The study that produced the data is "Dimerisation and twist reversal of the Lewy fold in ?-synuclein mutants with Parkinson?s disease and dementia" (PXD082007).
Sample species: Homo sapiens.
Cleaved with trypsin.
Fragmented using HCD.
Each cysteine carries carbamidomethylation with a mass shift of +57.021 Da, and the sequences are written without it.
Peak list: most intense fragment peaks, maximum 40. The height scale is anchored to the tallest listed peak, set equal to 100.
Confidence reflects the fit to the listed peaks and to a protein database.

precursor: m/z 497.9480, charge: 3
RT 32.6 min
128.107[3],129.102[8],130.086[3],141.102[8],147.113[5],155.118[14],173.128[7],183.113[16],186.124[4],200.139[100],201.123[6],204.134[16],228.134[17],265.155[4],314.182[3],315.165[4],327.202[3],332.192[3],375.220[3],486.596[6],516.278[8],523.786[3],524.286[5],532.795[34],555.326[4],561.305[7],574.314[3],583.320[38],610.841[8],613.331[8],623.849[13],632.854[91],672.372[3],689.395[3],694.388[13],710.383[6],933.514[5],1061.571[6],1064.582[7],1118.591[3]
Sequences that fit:
- NIVTPRTPPPSQGK	99%
Molecular formula: C65H110N20O20
Error: +1.1 ppm
Explained intensity: 83%
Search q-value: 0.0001
Protein's organism: Homo sapiens
Measured neutral mass: 1490.822 Da
Annotated peaks: 147.113: y1, 204.134: y2, 332.192: y3, 516.278: y5, 613.331: y6, 710.383: y7, 1064.582: y10, 532.795: y10²⁺, 583.320: y11²⁺, 632.854: y12²⁺, 689.395: y13²⁺, 228.134: b2, 327.202: b3, 129.102: y1-H2O, 130.086: y1-NH3, 186.124: y2-H2O, 314.182: y3-H2O, 315.165: y3-NH3, 523.786: y10-H2O²⁺, 524.286: y10-NH3²⁺, 574.314: y11-H2O²⁺, 623.849: y12-H2O²⁺, 200.139: a2, 173.128: VT-CO internal, 183.113: VT-H2O internal, 201.123: VT internal